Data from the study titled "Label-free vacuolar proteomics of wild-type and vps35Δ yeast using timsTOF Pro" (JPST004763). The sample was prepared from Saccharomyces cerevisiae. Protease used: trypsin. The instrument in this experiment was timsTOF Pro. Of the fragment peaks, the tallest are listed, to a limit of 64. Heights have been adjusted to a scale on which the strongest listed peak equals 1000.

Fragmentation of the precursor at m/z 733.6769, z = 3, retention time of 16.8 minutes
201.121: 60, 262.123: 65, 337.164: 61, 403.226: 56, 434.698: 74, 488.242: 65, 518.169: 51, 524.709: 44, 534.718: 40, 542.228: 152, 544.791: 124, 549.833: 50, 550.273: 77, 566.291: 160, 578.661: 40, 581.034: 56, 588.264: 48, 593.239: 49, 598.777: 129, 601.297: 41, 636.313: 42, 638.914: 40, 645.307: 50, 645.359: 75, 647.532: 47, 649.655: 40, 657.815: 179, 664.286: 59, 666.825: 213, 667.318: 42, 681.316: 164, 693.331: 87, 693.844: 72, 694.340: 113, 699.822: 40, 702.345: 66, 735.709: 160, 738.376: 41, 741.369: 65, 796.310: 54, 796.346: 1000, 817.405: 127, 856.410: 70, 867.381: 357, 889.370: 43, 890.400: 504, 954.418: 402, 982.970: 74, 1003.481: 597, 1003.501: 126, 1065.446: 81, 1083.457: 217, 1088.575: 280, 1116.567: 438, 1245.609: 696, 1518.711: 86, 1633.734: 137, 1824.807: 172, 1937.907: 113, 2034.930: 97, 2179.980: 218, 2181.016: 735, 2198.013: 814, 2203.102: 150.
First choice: FNIERDDILESADDYQQK
Match confidence: high
Modifications: none
Elemental formula: C94H143N25O36
Precursor error: -1.8 ppm
Share of listed intensity explained: 62%
Cleavages seen: 11 of 17
Protein: Protein HBT1 (HBT1, Q07653)
Order not fixed by the main ion series: F1-N2, E4-D7, Q16-K18
Explained peaks: 403.23 = y3; 566.29 = y4; 681.32 = y5; 796.35 = y6; 867.38 = y7; 954.42 = y8; 1083.46 = y9; 542.23 = y9^2; 598.78 = y10^2; 1824.81 = y15; 1937.91 = y16; 262.12 = b2; 890.40 = b7; 1003.48 = b8; 1116.57 = b9; 1245.61 = b10; 666.83 = b11^2; 702.35 = b12^2; 1518.71 = b13; 1633.73 = b14; 664.29 = y5-NH3; 1065.45 = y9-H2O; 550.27 = b9-NH3^2; 657.82 = b11-H2O^2; 693.33 = b12-H2O^2; 2034.93 = b17-H2O; 1088.58 = a9